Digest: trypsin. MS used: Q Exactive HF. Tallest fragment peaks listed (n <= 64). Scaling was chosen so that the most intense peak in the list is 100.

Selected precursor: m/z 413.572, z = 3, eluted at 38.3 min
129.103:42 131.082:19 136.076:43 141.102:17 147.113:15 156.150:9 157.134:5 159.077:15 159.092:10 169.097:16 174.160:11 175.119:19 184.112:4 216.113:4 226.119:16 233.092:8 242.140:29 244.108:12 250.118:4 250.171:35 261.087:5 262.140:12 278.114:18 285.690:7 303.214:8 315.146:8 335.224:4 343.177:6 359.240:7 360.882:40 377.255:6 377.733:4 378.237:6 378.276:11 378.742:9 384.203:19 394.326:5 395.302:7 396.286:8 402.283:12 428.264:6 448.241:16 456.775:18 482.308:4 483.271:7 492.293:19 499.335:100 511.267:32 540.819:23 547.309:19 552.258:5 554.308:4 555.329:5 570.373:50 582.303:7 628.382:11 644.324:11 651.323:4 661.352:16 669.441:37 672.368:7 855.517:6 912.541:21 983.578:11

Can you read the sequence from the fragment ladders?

Taking the precursor at m/z 413.572 with its charge of 3+, we get a neutral mass of 1237.694 Da.

The y-ion series, read from the C-terminus, with a start of 19.018 (water plus a proton):
y1 175.119: +156.101 = R
y2 303.214: +128.095 = K
y3 402.283: +99.069 = V
y4 499.335: +97.052 = P
y5 570.373: +71.038 = A
y6 669.441: +99.068 = V
y7 855.517: +186.076 = W
y8 912.541: +57.024 = G
y9 983.578: +71.037 = A
From the last y ion to the whole peptide (MH+): 255.12 = an unresolved gap

Combined: {255.12}AGWVAPVKR. These steps give only the mass of each gap.

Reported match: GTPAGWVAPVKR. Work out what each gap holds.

255.12: GTP, 255.122 by calculation
Whole peptide: calculated 1237.693 Da, measured 1237.694.

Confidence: 99%
Explained peaks: {"175.119": "y1 +R", "303.214": "y2 +K", "402.283": "y3 +V", "499.335": "y4 +P", "250.171": "y4++", "570.373": "y5 +A", "285.690": "y5++", "669.441": "y6 +V", "335.224": "y6++", "855.517": "y7 +W", "428.264": "y7++", "912.541": "y8 +G", "456.775": "y8++", "983.578": "y9 +A", "492.293": "y9++", "540.819": "y10++ +P", "360.882": "y10+++", "159.077": "b2 +GT", "482.308": "y4-NH3", "552.258": "b6-H2O", "651.323": "b7-H2O", "131.082": "a2", "141.102": "internal PA-CO", "169.097": "internal PA", "216.113": "internal GW-CO", "226.119": "internal PAG", "244.108": "internal GW", "315.146": "internal AGW", "343.177": "internal GWV", "511.267": "internal PAGWV", "582.303": "internal PAGWVA", "159.092": "imm W"}